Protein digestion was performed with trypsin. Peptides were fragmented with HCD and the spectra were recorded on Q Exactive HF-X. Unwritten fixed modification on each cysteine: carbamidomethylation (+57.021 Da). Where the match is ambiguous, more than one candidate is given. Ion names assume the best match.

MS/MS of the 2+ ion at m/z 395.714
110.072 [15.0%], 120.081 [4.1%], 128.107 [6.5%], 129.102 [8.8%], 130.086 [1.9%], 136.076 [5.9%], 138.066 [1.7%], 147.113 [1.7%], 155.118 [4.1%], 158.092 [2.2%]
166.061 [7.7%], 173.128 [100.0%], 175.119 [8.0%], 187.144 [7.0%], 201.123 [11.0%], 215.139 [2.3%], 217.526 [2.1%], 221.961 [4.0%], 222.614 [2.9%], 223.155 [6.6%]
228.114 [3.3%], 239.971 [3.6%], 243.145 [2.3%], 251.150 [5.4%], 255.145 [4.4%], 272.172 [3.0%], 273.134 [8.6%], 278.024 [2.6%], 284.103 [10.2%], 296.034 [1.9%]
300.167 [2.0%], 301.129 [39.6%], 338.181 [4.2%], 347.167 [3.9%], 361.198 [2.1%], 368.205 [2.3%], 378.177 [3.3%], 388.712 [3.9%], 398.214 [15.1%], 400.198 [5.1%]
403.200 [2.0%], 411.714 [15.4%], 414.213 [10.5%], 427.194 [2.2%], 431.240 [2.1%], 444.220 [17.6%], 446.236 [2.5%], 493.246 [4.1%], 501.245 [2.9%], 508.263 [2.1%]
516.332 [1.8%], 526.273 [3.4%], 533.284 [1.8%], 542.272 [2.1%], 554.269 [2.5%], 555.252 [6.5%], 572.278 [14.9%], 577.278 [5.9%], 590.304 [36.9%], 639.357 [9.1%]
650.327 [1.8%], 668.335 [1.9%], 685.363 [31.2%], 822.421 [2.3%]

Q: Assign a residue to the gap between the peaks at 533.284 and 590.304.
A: Peak-to-peak difference 57.020; matches glycine (G), residue mass 57.021.

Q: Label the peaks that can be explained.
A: 120.081: imm F, 158.092: y1-NH3, 173.128: a2, 175.119: y1, 201.123: b2, 255.145: y2-NH3, 272.172: y2, 368.205: y3-H2O, 501.245: b5-H2O, 533.284: y4, 590.304: y5

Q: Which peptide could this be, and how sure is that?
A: TVGFNPR, probability 0.90

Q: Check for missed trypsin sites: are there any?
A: No site was missed.